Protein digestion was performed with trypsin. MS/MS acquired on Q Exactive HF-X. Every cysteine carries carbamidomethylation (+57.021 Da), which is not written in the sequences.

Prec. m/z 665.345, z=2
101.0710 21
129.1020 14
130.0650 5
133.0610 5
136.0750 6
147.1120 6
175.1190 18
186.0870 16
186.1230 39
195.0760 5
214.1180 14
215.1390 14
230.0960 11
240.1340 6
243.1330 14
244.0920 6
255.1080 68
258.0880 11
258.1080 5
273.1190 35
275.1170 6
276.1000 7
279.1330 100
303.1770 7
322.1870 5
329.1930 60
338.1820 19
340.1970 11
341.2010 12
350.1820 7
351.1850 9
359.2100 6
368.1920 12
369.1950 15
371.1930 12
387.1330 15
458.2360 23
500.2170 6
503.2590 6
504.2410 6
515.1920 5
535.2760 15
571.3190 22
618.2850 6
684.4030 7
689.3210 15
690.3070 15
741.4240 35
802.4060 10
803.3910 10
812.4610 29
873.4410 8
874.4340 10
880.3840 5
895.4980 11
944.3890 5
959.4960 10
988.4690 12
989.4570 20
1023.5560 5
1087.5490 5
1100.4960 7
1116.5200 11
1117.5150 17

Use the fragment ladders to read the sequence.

The neutral mass is 1328.675 Da for the 2+ precursor at m/z 665.345.

y series, C-terminal end first, starting from the mass of water plus a proton (19.018):
y1 175.1190: +156.1012 = R
y3 329.1930: +154.0740 = possibly G + P (order not shown)
y4 458.2360: +129.0430 = E
y5 571.3190: +113.0830 = L/I
y6 684.4030: +113.0840 = L/I
y7 741.4240: +57.0210 = G
y8 812.4610: +71.0370 = A
y9 959.4960: +147.0350 = M(+15.99)
y10 1087.5490: +128.0530 = Q
Gap between the last y ion and the whole peptide (MH+): 242.13 = possibly E + L/I, or K + N (order not shown)

b ladder as read from the N-terminus, with a proton (1.007) as the base:
b2 243.1330: +242.1257 = possibly E + L/I, or K + N (order not shown)
b3 371.1930: +128.0600 = Q

Sequence with mass gaps: <242.1257>QM(ox)AGLLE<154.0740>R. Mass does not tell L from I, so L stands for either.

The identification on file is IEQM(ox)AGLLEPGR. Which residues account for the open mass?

242.1257 Da is IE, whose residues add up to 242.127.
154.0740 Da is PG, whose residues add up to 154.074.
The whole peptide comes to 1328.676 Da, against 1328.675 measured.

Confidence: near certain
Ion assignments:
- 329.19: y3
- 741.42: y7
- 812.46: y8
- 458.24: y4
- 571.32: y5
- 101.07: imm. Q
- 175.12: y1
- 535.28: y10-H2O(2+)
- 215.14: a2
- 243.13: b2
- 371.19: b3
- 895.50: y9-CH4SO
- 959.50: y9
- 276.10: internal M(ox)AG
- 684.40: y6
- 500.22: b4-H2O
- 1087.55: y10
- 1023.56: y10-CH4SO